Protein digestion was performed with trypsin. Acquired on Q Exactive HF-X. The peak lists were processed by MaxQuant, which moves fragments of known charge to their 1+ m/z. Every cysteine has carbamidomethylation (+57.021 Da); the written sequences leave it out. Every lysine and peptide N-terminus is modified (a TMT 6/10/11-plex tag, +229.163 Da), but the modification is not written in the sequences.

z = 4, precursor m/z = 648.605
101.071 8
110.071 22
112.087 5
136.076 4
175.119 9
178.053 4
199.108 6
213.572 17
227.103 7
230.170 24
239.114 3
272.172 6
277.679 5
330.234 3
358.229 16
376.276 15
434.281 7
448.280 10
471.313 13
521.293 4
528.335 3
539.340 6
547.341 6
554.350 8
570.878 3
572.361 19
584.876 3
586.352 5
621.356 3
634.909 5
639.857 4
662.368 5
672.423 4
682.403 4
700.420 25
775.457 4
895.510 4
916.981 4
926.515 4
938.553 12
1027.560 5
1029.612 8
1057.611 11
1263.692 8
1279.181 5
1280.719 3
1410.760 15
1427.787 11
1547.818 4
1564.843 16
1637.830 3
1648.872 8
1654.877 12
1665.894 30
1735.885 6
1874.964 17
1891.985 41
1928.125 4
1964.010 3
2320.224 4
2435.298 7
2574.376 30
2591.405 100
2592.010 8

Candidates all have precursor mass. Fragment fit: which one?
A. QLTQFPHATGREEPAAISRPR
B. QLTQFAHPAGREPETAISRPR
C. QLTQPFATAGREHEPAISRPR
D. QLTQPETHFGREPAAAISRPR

D
The b and y ion matches total 9 for A, 10 for B, 9 for C and 16 for D.

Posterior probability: 99%
Labelled peaks: 175.119 [y1+]; 272.172 [y2+]; 938.553 [y9+]; 1280.719 [y12+]; 1427.787 [y13+]; 1564.843 [y14+]; 1665.894 [y15+]; 1891.985 [y17+]; 358.229 [b1+]; 471.313 [b2+]; 572.361 [b3+]; 700.420 [b4+]; 926.515 [b6+]; 1027.560 [b7+]; 1964.010 [b16+]; 2320.224 [b19+]; 1263.692 [y12-NH3+]; 1410.760 [y13-NH3+]; 1547.818 [y14-NH3+]; 1648.872 [y15-NH3+]; 554.350 [b3-H2O+]; 682.403 [b4-H2O+]; 1874.964 [b15-H2O+]; 330.234 [a1+]; 672.423 [a4+]; 2591.405 [p+]; 199.108 [int. PE-CO]; 227.103 [int. PE]; 239.114 [int. TH]; 101.071 [imm Q]; 110.071 [imm H]; 112.087 [imm R-NH3]; 230.170 [whole tag]